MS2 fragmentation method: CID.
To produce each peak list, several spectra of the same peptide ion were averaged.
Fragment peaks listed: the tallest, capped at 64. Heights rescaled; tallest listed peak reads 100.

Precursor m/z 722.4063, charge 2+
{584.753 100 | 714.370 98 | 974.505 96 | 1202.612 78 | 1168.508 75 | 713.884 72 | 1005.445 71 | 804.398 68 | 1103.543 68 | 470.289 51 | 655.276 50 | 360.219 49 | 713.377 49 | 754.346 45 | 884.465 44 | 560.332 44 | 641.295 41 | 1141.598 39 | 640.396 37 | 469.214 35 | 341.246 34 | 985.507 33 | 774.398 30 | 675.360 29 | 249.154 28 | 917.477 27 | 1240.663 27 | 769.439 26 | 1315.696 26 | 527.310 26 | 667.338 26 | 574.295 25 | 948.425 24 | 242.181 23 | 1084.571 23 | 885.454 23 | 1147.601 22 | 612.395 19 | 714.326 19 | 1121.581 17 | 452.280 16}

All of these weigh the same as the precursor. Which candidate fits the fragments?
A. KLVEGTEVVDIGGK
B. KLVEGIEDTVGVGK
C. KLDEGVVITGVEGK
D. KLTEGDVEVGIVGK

Candidate B. In terms of matched b and y ions, the counts are 10 for A, 20 for B, 4 for C and 5 for D.

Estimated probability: 99%
Ions assigned: 974.505 -> y10, 1202.612 -> y12, 713.884 -> parent-NH3 2+, 804.398 -> y8, 1103.543 -> y11, 470.289 -> b4, 360.219 -> y4, 884.465 -> b8, 560.332 -> y6, 1141.598 -> b11, 640.396 -> b6, 341.246 -> b3, 985.507 -> b9, 675.360 -> y7, 917.477 -> y9, 1240.663 -> b12, 769.439 -> b7, 1315.696 -> y13, 527.310 -> b5, 242.181 -> b2, 1084.571 -> b10, 885.454 -> b8 13C, 612.395 -> a6, 452.280 -> b4-H2O